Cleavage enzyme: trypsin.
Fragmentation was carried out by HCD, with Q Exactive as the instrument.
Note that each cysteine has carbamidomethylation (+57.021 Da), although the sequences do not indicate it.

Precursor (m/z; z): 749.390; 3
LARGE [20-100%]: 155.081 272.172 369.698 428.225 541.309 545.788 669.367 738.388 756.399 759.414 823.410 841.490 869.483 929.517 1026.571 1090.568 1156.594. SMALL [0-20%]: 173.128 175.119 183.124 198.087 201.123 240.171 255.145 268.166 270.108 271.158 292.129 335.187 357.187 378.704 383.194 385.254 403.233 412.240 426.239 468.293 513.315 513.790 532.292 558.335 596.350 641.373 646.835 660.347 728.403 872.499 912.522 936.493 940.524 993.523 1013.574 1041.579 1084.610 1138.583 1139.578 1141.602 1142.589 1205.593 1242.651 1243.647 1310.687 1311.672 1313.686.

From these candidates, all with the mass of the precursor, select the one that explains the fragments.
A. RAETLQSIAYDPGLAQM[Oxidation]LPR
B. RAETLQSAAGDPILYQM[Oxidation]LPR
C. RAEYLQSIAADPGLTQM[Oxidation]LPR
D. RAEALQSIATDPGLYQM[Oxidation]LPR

D, RAEALQSIATDPGLYQM[Oxidation]LPR. b and y ions that find a matching peak: 6 for A, 9 for B, 6 for C and 22 for D.

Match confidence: firm
Matched peaks: 155.081 internal PG | 173.128 internal SI-CO | 175.119 y1 | 201.123 internal SI | 255.145 y2-NH3 | 268.166 internal PGL | 270.108 internal DPG | 271.158 b5²⁺ | 272.172 y2 | 292.129 internal YQ | 335.187 b6²⁺ | 357.187 b3 | 369.698 b7-H2O²⁺ | 378.704 b7²⁺ | 383.194 internal DPGL | 385.254 y3 | 426.239 b8-H2O²⁺ | 428.225 b4 | 468.293 y4-CH4SO | 513.315 a5 | 513.790 y9-CH4SO²⁺ | 532.292 y4 | 541.309 b5 | 545.788 y9²⁺ | 596.350 y5-CH4SO | 641.373 a6 | 646.835 b13-H2O²⁺ | 660.347 y5 | 669.367 b6 | 728.403 a7 | 738.388 b7-H2O | 756.399 b7 | 759.414 y6-CH4SO | 823.410 y6 | 841.490 a8 | 869.483 b8 | 872.499 y7-CH4SO | 912.522 a9 | 929.517 y8-CH4SO | 936.493 y7 | 940.524 b9 | 993.523 y8 | 1026.571 y9-CH4SO | 1090.568 y9 | 1138.583 b11-H2O | 1139.578 b11-NH3 | 1141.602 y10-CH4SO | 1156.594 b11 | 1205.593 y10 | 1242.651 y11-CH4SO | 1243.647 y11-CH4SO M+1 | 1313.686 y12-CH4SO